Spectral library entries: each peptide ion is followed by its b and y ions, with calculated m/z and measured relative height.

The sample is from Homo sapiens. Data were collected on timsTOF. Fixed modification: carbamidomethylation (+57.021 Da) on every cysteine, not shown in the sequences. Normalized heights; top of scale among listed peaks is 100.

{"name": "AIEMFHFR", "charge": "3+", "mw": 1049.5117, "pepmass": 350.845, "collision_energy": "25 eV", "mz": [230.127,322.187,433.703,459.246,606.315,737.355,866.398], "intensity": [84.5,27.1,92.2,47.1,100.0,20.6,34.8], "ann": ["y(3) 2+","y(2)","y(6) 2+","y(3)","y(4)","y(5)","y(6)"]}

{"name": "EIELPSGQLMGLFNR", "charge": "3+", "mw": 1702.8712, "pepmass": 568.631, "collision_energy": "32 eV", "mz": [372.177,436.230,485.261,549.314,582.313,606.336,610.316,669.345,726.367,737.376,850.460,854.425,967.509,1035.540,1122.572,1155.571,1219.625], "intensity": [44.2,91.5,11.6,26.1,19.6,100.0,78.9,43.7,52.2,50.7,37.7,25.1,20.6,28.1,41.7,34.7,12.1], "ann": ["b(3)","y(3)","b(4)","y(4)","b(5)","y(5)","y(11) 2+","b(6)","b(7)","y(6)","y(7)","b(8)","b(9)","y(9)","y(10)","b(11)","y(11)"]}

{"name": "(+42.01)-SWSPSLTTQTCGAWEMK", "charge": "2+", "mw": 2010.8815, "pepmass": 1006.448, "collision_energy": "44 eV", "mz": [278.153,316.129,403.161,407.196,500.214,587.246,593.275,664.312,700.330,721.334,801.378,881.364,902.425,982.412,1110.471,1131.532,1211.518,1312.566,1419.621,1425.650,1512.682,1609.735], "intensity": [87.7,55.3,100.0,52.5,44.1,20.7,74.3,62.0,32.4,43.0,20.1,85.5,17.3,35.7,25.1,25.7,51.4,25.7,27.9,52.5,43.0,19.6], "ann": ["y(2)","b(2)","b(3)","y(3)","b(4)","b(5)","y(4)","y(5)","b(6)","y(6)","b(7)","y(7)","b(8)","y(8)","y(9)","b(10)","y(10)","y(11)","b(13)","y(12)","y(13)","y(14)"]}

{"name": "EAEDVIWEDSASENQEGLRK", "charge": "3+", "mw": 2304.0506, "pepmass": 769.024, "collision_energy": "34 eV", "mz": [303.214,330.130,416.298,445.157,473.319,544.225,566.291,602.362,609.807,657.309,667.321,730.421,731.842,824.882,843.388,844.464,881.424,930.958,972.431,973.506,988.471,1052.993,1060.538,1088.511,1131.575,1333.634,1462.677], "intensity": [37.9,16.0,42.3,49.8,20.5,100.0,46.4,12.6,32.8,34.1,86.0,61.1,49.1,88.4,17.4,25.6,95.9,27.6,12.6,27.0,34.8,16.0,40.6,34.1,18.4,12.3,18.4], "ann": ["y(2)","b(3)","y(3)","b(4)","y(4)","b(5)","y(10) 2+","y(5)","y(11) 2+","b(6)","y(12) 2+","y(6)","y(13) 2+","y(14) 2+","b(7)","y(7)","y(15) 2+","y(16) 2+","b(8)","y(8)","y(17) 2+","y(18) 2+","y(9)","y(19) 2+","y(10)","y(12)","y(13)"]}

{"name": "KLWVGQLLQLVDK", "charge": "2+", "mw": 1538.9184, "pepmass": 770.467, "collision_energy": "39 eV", "mz": [242.186,262.140,361.208,428.266,474.292,527.334,584.355,602.351,712.414,715.435,825.498,828.519,938.582,956.578,1013.599,1066.641,1112.667,1179.725,1278.793,1298.747,1393.820,1411.831], "intensity": [27.5,47.2,56.1,41.2,100.0,72.5,84.1,41.2,58.3,35.7,22.5,30.8,89.0,59.9,27.5,28.6,27.5,23.1,44.5,41.7,31.9,20.9], "ann": ["b(2)","y(2)","y(3)","b(3)","y(4)","b(4)","b(5)","y(5)","b(6)","y(6)","b(7)","y(7)","b(8)","y(8)","y(9)","b(9)","y(10)","b(10)","b(11)","y(11)","b(12)","y(12)"]}

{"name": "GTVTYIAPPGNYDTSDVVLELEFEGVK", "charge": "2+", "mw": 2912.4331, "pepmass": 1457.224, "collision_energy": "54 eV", "mz": [432.245,522.256,579.314,635.340,706.377,708.356,803.430,1071.547,1162.635], "intensity": [40.0,71.8,54.5,67.3,80.0,100.0,48.2,31.8,23.6], "ann": ["y(4)","b(5)","y(5)","b(6)","b(7)","y(6)","b(8)","b(11)","y(10)"]}

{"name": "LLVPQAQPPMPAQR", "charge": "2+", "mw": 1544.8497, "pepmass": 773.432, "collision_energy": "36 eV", "mz": [227.175,303.178,326.244,374.215,471.267,551.355,602.308,622.392,699.361,750.451,796.413,847.504,924.472,995.509,1075.597,1123.568,1220.620,1319.689], "intensity": [20.1,9.7,16.7,11.4,7.4,5.5,16.0,6.3,6.4,20.5,100.0,8.3,18.7,18.7,12.5,5.5,15.3,6.5], "ann": ["b(2)","y(2)","b(3)","y(3)","y(4)","b(5)","y(5)","b(6)","y(6)","b(7)","y(7)","b(8)","y(8)","y(9)","b(10)","y(10)","y(11)","y(12)"]}